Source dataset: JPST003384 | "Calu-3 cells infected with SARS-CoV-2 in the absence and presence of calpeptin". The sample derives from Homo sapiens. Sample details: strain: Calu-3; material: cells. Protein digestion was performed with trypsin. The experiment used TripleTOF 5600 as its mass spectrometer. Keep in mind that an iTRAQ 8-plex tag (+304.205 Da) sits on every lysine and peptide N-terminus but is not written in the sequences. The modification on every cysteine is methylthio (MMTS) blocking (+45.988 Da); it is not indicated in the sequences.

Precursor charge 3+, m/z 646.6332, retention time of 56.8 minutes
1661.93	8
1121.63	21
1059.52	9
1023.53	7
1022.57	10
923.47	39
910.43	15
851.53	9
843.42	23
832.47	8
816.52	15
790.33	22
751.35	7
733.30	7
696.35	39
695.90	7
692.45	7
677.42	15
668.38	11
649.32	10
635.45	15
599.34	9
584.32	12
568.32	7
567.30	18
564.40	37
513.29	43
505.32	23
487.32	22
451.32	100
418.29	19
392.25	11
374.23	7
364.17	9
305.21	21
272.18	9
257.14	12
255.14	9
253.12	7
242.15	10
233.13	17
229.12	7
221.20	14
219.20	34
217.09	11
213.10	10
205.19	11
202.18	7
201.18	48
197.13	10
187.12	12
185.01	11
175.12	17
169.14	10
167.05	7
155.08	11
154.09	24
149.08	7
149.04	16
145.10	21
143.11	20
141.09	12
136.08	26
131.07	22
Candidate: FDEFFSAGCAPGSPR
Estimated probability: 99%
PTMs: only the fixed ones; Cleavages seen: 7 of 14; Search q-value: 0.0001; Protein match: Serotransferrin (TF, Q29443); Precursor neutral mass: 1936.878 Da; Residues whose order the peaks leave open: F1-D2, F5-A7, G8-C9, P11-P14
Ions assigned: 513.29 is y5, 696.35 is b3, 843.42 is b4, 790.33 is y8, 567.30 is b2, 175.12 is y1, 584.32 is y6, 257.14 is y5^2+, 255.14 is y2-17, 1059.52 is b6-18